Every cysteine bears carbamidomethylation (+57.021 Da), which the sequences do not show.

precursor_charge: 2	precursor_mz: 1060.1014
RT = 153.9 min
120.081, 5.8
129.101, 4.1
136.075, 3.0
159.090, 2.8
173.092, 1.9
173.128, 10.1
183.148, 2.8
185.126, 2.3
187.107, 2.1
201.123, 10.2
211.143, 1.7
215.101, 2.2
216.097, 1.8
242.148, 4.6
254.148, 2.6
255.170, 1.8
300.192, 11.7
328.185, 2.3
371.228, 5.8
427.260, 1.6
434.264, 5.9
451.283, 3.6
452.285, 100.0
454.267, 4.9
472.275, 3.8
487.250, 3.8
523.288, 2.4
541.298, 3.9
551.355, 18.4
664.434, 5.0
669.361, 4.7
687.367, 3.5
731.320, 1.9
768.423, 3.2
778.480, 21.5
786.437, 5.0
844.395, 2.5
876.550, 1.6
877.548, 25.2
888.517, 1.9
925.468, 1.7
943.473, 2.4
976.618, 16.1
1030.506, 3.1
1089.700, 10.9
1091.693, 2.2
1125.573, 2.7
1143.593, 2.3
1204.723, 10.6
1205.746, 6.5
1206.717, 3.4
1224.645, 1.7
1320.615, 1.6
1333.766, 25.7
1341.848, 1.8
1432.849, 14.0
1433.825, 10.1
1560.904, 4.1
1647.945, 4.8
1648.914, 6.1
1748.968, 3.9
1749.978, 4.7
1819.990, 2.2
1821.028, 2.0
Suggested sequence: SLVATSQVEDLVVNLVPLGR[Label:13C(6)15N(4)]
Match confidence: confident
Modified residues: a heavy SILAC label on R20 | Formula: C87[13C]6H161N21[15N]4O30 | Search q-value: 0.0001 | Observed mass: 2118.188 Da | Residues whose order the peaks leave open: S1-L2, P17-L18
Assignments:
173.092,int(AT)
173.128,a2
183.148,int(PL-CO)
185.126,y1
201.123,b2
211.143,int(PL)
216.097,int(SQ)
242.148,y2
300.192,b3
328.185,int(DLV)
371.228,b4
452.285,y4
454.267,b5-H2O
472.275,b5
541.298,b6-H2O
551.355,y5
664.434,y6
669.361,b7-H2O
687.367,b7
768.423,b8-H2O
778.480,y7
786.437,b8
877.548,y8
976.618,y9
1030.506,b10
1089.700,y10
1125.573,b11-H2O
1143.593,b11
1204.723,y11
1224.645,b12-H2O
1333.766,y12
1432.849,y13
1560.904,y14
1647.945,y15
1748.968,y16
1749.978,y16 isotope
1819.990,y17

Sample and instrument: The digest was prepared with trypsin. Instrument: Orbitrap Fusion (fragmentation by HCD).